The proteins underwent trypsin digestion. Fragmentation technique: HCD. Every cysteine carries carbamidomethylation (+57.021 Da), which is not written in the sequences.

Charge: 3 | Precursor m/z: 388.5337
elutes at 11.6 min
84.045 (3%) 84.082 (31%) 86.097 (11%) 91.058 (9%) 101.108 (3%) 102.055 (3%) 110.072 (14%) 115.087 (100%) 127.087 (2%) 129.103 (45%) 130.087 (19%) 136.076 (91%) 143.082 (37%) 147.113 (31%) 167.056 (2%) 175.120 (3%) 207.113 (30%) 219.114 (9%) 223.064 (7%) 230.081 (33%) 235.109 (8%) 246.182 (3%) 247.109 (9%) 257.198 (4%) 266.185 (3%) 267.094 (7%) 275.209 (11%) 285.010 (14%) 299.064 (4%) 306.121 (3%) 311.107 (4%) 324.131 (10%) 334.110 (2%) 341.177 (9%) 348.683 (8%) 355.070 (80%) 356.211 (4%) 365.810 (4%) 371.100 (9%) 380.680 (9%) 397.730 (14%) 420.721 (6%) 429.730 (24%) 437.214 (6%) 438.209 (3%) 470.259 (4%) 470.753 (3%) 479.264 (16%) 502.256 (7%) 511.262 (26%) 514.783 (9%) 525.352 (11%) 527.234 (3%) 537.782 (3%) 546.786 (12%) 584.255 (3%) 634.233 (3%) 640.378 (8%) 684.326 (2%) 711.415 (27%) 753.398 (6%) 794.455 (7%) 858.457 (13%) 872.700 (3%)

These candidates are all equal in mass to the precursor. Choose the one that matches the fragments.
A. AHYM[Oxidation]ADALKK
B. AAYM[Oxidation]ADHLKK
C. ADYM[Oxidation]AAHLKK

Best fit: B
Looking at matched b and y ions, we get 3 for A, 11 for B and 4 for C.

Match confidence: 0.99
Ion assignments: 84.082 [imm. K-NH3]; 86.097 [imm. L/I]; 101.108 [imm. K]; 110.072 [imm. H]; 115.087 [a2]; 129.103 [y1-H2O]; 130.087 [y1-NH3]; 136.076 [imm. Y]; 143.082 [b2]; 147.113 [y1]; 207.113 [internal-AY-CO]; 235.109 [internal-AY]; 257.198 [y2-H2O]; 275.209 [y2]; 311.107 [internal-YM[Oxidation]]; 324.131 [internal-ADH]; 334.110 [internal-M[Oxidation]AD]; 341.177 [y8^3]; 356.211 [y6^2]; 397.730 [y7-CH4SO^2]; 420.721 [y7-H2O^2]; 429.730 [y7^2]; 437.214 [internal-ADHL]; 479.264 [y8-CH4SO^2]; 502.256 [y8-H2O^2]; 511.262 [y8^2]; 514.783 [y9-CH4SO^2]; 525.352 [y4]; 546.786 [y9^2]; 640.378 [y5]; 711.415 [y6]; 794.455 [y7-CH4SO]; 858.457 [y7]